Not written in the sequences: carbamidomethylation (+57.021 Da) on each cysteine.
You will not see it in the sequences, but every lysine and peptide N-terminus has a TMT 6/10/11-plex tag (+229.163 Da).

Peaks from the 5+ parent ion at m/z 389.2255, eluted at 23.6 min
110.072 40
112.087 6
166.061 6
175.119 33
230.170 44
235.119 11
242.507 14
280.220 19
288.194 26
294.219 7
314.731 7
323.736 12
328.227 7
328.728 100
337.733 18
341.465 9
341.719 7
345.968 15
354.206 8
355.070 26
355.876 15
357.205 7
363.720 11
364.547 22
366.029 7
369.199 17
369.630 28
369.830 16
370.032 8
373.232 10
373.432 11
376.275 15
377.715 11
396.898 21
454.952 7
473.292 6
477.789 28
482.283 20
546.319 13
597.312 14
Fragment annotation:
- 175.12: y1
- 369.20: y3
- 482.28: y4
- 597.31: y5
- 477.79: y6^2
- 546.32: y7^2
- 364.55: y7^3
- 396.90: y8^3
- 294.22: b1^2
- 377.72: b2^2
- 328.73: b2-H3PO4^2
- 369.63: parent-H3PO4^5
- 235.12: int. PH
- 473.29: int. KD
- 110.07: immonium H
- 112.09: immonium R-NH3
- 230.17: cleaved tag
- 369.83: parent-H3PO4^5 isotope
- 370.03: parent-H3PO4^5 2nd isotope
Best candidate: KS[+79.9663]PHKDLGHR
Certainty: 0.99
Runners-up: none found
Calculated monoisotopic mass: 1941.0918 Da | Matched intensity: 63% | Bonds covered: 8 of 9 | Protein: UBX domain-containing protein 7 (Ubxn7, Q6P5G6) | Position in protein: 327-336 | Precursor neutral mass: 1941.091 Da | Stretches of unproven order: G8-H9

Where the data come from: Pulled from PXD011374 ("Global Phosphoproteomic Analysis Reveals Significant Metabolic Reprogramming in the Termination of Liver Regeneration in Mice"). The sample was sourced from Mus musculus. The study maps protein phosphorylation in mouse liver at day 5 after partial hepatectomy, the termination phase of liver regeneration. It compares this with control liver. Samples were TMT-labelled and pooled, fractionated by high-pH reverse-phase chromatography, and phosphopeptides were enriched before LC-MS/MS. Sample details: material: liver; extract: phosphopeptides (IMAC enrichment). enzyme=trypsin. The instrument was Q Exactive Plus, and the fragmentation method was HCD.